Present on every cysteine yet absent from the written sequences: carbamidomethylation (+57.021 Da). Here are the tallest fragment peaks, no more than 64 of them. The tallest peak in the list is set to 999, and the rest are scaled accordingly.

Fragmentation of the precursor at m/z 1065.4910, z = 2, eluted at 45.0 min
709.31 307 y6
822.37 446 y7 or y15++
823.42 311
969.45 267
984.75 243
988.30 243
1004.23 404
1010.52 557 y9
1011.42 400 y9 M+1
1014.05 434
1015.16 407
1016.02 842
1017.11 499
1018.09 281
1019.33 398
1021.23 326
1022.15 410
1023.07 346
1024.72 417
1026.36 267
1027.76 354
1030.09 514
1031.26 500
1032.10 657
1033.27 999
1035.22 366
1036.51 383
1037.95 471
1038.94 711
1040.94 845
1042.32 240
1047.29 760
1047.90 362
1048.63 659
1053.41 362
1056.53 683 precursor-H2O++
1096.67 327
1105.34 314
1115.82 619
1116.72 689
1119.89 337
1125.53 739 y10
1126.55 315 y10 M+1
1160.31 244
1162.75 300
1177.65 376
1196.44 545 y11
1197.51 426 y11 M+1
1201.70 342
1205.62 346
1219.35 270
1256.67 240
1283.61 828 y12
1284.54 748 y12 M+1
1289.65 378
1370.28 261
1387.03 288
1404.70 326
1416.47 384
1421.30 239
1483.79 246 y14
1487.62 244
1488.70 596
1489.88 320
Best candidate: QSALSCSLSADGMLTFCGPK
Match confidence: 90%
Modified residues: only the fixed ones
Molecular formula: C88H144N24O31S3
Calculated monoisotopic mass: 2128.9591 Da
Intensity explained: 22%
Bonds covered: 6 of 19
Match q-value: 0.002
Protein: Alpha-crystallin A chain (CRYAA, P02489)
Position in protein: 126-145
Taxon: Homo sapiens
Residues the ladder does not order: Q1-C6, S7-L8, G12-L14, T15-K20

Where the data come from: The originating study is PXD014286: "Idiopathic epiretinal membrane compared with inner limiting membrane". Material from Homo sapiens was analysed. The sample: material: epiretinal membrane; clinical group: idiopathic epiretinal membrane. enzyme=trypsin. The measurements used Orbitrap Fusion as the mass spectrometer and CID for fragmentation. Expect fragment mass errors of up to 0.5 m/z.